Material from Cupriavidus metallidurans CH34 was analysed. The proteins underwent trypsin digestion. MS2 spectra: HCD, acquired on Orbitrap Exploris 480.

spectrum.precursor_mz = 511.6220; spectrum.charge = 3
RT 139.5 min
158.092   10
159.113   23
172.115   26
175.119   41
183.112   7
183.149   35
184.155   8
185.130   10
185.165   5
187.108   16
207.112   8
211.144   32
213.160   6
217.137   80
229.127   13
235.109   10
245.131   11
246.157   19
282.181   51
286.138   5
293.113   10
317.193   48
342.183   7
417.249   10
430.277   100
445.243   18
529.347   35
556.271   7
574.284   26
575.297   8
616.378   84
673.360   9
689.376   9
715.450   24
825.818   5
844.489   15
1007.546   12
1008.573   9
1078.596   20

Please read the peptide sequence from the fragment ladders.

The precursor sits at m/z 511.6220 with charge 3+, so the neutral mass is 1531.844 Da.

y series, read from the C-terminus, starting from water plus a proton (19.018):
y1 175.119: +156.101 = R
y2 246.157: +71.038 = A
y3 317.193: +71.036 = A
y4 430.277: +113.084 = L/I
y5 529.347: +99.070 = V
y6 616.378: +87.031 = S
y7 715.450: +99.072 = V
y8 844.489: +129.039 = E
y9 1007.546: +163.057 = Y
y10 1078.596: +71.050 = A
Last y -> MH+ (whole peptide): 454.26 = a stretch of undetermined residues

We read the b series from the N-terminus, starting from a proton (1.007):
b2 245.131: +244.124 = tentatively F + P, or L/I + M, order unknown
b3 342.183: +97.052 = P
b? 689.376: +347.193 = a stretch of undetermined residues

From b 342.183, y 1078.596 and the neutral mass: 113.08 = L/I

What the steps support is <gap 244.124>PLAYEVSVLAAR; they leave the rest open. Any L could be I.

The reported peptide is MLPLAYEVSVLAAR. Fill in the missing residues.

The gap of 244.124 is ML, calculated 244.125.
Calculated mass 1531.843 Da; observed 1531.844 Da.

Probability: 99%
Annotation: 175.119 = y_1 | 246.157 = y_2 | 317.193 = y_3 | 430.277 = y_4 | 529.347 = y_5 | 616.378 = y_6 | 715.450 = y_7 | 844.489 = y_8 | 1007.546 = y_9 | 1078.596 = y_10 | 245.131 = b_2 | 342.183 = b_3 | 689.376 = b_6 | 158.092 = y_1-NH3 | 229.127 = y_2-NH3 | 217.137 = a_2 | 159.113 = int(VS-CO) | 183.149 = int(LP-CO) | 185.130 = int(LA) | 185.165 = int(VL-CO) | 187.108 = int(VS) | 207.112 = int(AY-CO) | 211.144 = int(LP) | 213.160 = int(VL) | 235.109 = int(AY) | 282.181 = int(PLA) | 293.113 = int(YE) | 445.243 = int(PLAY) | 574.284 = int(PLAYE) | 673.360 = int(PLAYEV)